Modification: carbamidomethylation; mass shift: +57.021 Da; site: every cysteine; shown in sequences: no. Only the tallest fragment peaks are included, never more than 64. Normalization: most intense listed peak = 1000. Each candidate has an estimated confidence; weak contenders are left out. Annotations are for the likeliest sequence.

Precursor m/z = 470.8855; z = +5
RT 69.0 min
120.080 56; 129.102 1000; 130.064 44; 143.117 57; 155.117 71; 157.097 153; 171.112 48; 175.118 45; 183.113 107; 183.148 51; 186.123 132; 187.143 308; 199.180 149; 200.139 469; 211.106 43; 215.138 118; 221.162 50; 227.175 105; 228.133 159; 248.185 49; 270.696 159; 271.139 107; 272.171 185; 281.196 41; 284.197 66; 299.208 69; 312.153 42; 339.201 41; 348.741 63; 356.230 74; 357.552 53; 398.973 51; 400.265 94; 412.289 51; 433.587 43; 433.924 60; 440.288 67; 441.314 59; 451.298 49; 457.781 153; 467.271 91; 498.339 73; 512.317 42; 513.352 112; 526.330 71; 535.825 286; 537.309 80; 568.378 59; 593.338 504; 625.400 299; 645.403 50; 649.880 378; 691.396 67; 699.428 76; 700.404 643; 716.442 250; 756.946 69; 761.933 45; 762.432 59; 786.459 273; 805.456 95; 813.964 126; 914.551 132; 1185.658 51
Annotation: 175.12 [y1], 272.17 [y2], 400.27 [y3], 513.35 [y4], 699.43 [y5], 786.46 [y6], 914.55 [y7], 457.78 [y7(2+)], 535.83 [y9(2+)], 357.55 [y9(3+)], 593.34 [y10(2+)], 649.88 [y11(2+)], 433.59 [y11(3+)], 700.40 [y12(2+)], 467.27 [y12(3+)], 756.95 [y13(2+)], 813.96 [y14(2+)], 186.12 [b2], 299.21 [b3], 356.23 [b4], 568.38 [b6], 625.40 [b7], 691.40 [y12-18(2+)], 805.46 [y14-17(2+)], 281.20 [b3-18], 339.20 [b4-17], 451.30 [b5-18], 129.10 [int(VG-28)], 143.12 [int(LG-28)], 157.10 [int(VG)], 171.11 [int(LG)], 187.14 [int(LT-28)], 200.14 [int(NL-28)], 215.14 [int(LT)], 228.13 [int(NL)], 271.14 [int(GVN)], 284.20 [int(LGL)], 412.29 [int(KLGL)], 433.92 [y11(3+)+i]
ID: GKLGLVGVNLTLDGVKSWLKPR
Probability: 99%
Other contenders: none
Mods: none
Monoisotopic mass: 2349.3896 Da
Precursor mass error: +0.6 ppm
Explained intensity: 78%
Cleavages seen: 18 of 21
Protein's organism: Homo sapiens
Residues whose order the peaks leave open: G1-K2, L5-V6, G14-V15

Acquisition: Origin (species): Homo sapiens. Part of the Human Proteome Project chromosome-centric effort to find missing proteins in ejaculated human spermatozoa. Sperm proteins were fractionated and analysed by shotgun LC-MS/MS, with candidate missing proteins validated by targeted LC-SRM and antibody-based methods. The sample: material: ejaculated spermatozoa. Peptides were produced with trypsin as the protease. The experiment used HCD for fragmentation.